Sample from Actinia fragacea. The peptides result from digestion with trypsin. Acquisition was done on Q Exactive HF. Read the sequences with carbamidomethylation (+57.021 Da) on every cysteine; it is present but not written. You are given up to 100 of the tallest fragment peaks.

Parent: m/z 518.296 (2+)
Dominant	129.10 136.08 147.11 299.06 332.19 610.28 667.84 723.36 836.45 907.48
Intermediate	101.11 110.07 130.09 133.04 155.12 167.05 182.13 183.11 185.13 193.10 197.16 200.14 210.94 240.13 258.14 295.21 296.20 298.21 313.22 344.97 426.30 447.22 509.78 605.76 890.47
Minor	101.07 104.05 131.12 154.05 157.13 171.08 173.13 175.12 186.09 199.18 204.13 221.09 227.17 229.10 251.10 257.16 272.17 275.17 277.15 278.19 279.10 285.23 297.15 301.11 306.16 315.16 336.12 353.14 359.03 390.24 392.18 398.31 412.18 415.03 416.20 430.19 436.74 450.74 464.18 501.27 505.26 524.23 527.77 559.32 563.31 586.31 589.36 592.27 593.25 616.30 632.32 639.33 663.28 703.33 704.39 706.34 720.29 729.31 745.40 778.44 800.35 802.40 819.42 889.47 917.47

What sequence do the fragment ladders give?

Precursor (2+) at m/z 518.296: neutral mass 1034.577 Da.

y ions, from the C-terminus, starting at water plus a proton (19.018):
y1 147.11: +128.09 = K
y2 275.17: +128.06 = Q
y3 332.19: +57.02 = G
y4 447.22: +115.03 = D
y5 610.28: +163.06 = Y
y6 723.36: +113.08 = L/I
y7 836.45: +113.09 = L/I
y8 907.48: +71.03 = A
The whole peptide (MH+) lies 128.10 above the last y ion, matching K

b ions: N-terminus first, starting mass one proton (1.007):
b2 200.14: +199.13 = a mass that would fit A + K
b3 313.22: +113.08 = L/I
b4 426.30: +113.08 = L/I
b5 589.36: +163.06 = Y
b6 704.39: +115.03 = D
b8 889.47: +185.08 = a mass that would fit A + N, or G + Q
The last b ion falls 128.10 short of MH+ minus water, which corresponds to K

Peptide match KALLYDGQK; calc. mass 1034.576 Da. The masses do not tell L from I, so that choice is not read from the ladders.

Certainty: 99%
Labelled peaks: 147.11 [y1] | 275.17 [y2] | 332.19 [y3] | 447.22 [y4] | 610.28 [y5] | 723.36 [y6] | 836.45 [y7] | 907.48 [y8] | 200.14 [b2] | 313.22 [b3] | 426.30 [b4] | 589.36 [b5] | 704.39 [b6] | 889.47 [b8] | 129.10 [y1-H2O] | 130.09 [y1-NH3] | 257.16 [y2-H2O] | 258.14 [y2-NH3] | 315.16 [y3-NH3] | 430.19 [y4-NH3] | 592.27 [y5-H2O] | 593.25 [y5-NH3] | 706.34 [y6-NH3] | 819.42 [y7-NH3] | 890.47 [y8-NH3] | 182.13 [b2-H2O] | 183.11 [b2-NH3] | 295.21 [b3-H2O] | 296.20 [b3-NH3] | 101.11 [a1] | 285.23 [a3] | 398.31 [a4] | 509.78 [precursor-NH3++] | 157.13 [internal AL-CO] | 185.13 [internal AL] | 186.09 [internal GQ] | 199.18 [internal LL-CO] | 227.17 [internal LL] | 251.10 [internal YD-CO] | 277.15 [internal LY] | 279.10 [internal YD] | 298.21 [internal ALL] | 301.11 [internal DGQ] | 336.12 [internal YDG] | 390.24 [internal LLY] | 392.18 [internal LYD] | 464.18 [internal YDGQ] | 505.26 [internal LLYD] | 101.07 [imm. Q] | 136.08 [imm. Y]